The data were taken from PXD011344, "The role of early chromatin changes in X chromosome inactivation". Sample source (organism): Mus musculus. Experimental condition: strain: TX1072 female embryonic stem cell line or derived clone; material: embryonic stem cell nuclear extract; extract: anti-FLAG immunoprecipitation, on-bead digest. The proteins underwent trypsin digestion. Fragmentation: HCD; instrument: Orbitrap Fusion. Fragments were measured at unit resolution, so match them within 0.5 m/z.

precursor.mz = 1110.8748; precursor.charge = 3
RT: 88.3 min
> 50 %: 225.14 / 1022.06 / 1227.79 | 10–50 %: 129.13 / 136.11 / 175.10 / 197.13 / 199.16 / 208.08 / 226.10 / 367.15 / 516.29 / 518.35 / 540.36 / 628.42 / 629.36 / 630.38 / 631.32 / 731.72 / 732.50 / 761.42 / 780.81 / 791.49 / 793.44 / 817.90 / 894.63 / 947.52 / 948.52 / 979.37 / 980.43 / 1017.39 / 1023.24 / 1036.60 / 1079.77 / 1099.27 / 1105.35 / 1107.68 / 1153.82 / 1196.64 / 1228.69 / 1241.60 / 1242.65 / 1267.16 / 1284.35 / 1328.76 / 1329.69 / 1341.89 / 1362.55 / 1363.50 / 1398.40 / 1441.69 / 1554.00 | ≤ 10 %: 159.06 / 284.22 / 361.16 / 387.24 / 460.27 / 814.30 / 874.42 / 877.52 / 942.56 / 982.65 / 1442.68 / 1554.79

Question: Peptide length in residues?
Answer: Peptide length = 29 residues.

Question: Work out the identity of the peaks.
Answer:
y1 +R	175.10
y3 +RE	460.27
y6^2 +VVD	387.24
y21^2	1227.79
y22^2 +I	1284.35
y23^2 +D	1341.89
y24^2 +L	1398.40
y27^2 +PTI	1554.00
y27^3	1036.60
b2 +SH	225.14
b8	877.52
b17^2	979.37
y8-17	942.56
b5-18	518.35
a2	197.13
immonium Y	136.11

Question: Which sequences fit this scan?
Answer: SHPTILDIPNQLYYDGELQACADVVDRER (confident, 99%)

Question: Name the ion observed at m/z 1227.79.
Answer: m/z 1227.79 is y21^2: the last 21 residues (PNQLYYDGELQACADVVDRER), charge 2+.